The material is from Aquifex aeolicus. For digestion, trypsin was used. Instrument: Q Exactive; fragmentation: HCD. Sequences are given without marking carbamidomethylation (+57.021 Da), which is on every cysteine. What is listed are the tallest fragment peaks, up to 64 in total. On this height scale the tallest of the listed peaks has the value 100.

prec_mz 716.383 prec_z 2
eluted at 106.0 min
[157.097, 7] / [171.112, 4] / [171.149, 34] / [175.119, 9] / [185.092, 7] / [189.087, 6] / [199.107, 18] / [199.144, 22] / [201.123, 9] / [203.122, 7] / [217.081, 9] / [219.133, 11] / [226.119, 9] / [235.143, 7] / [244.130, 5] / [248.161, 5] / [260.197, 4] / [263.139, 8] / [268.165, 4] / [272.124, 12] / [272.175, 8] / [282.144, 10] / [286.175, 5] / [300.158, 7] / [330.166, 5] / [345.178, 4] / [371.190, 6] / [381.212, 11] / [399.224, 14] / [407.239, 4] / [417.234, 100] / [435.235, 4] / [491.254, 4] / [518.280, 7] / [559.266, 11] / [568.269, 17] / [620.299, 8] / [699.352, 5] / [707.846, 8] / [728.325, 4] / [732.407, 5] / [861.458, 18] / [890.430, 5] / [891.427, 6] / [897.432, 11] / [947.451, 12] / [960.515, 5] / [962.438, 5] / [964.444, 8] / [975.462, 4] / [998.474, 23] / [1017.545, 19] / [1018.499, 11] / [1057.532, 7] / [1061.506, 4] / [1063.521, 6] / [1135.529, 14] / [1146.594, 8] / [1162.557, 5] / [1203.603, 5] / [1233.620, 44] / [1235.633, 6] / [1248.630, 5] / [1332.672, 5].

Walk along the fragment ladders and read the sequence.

The neutral mass is 1430.751 Da for the 2+ precursor at m/z 716.383.

y series, C-terminal end first, starting from the mass of water plus a proton (19.018):
y2 260.197: +241.179 = a gap that fits K + L/I (order open)
y4 518.280: +258.083 = perhaps E + E
y6 732.407: +214.127 = a gap that fits L/I + T (order open)
y7 861.458: +129.051 = E
y8 960.515: +99.057 = V
y9 1017.545: +57.030 = G
y10 1146.594: +129.049 = E
y11 1233.620: +87.026 = S
y12 1332.672: +99.052 = V
What is left from the last y ion to MH+: 99.09 = V

Stepping through the b ions from the N-terminus, beginning from a proton (1.007):
b2 199.144: +198.137 = perhaps V + V
b3 286.175: +87.031 = S

Reading, N- to C-terminus: VVSEGVE{214.127}{258.083}{241.179} (unresolved stretches are given as masses).

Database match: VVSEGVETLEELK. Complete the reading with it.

TL weighs 214.132, for the gap of 214.127.
EE weighs 258.085, for the gap of 258.083.
LK weighs 241.179, for the gap of 241.179.
The whole peptide comes to 1430.750 Da, against 1430.751 measured.

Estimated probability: 0.99
Peak identities:
260.197 y2
518.280 y4
732.407 y6
861.458 y7
960.515 y8
1017.545 y9
1146.594 y10
1233.620 y11
1332.672 y12
199.144 b2
286.175 b3
268.165 b3-H2O
171.149 a2
330.166 int VET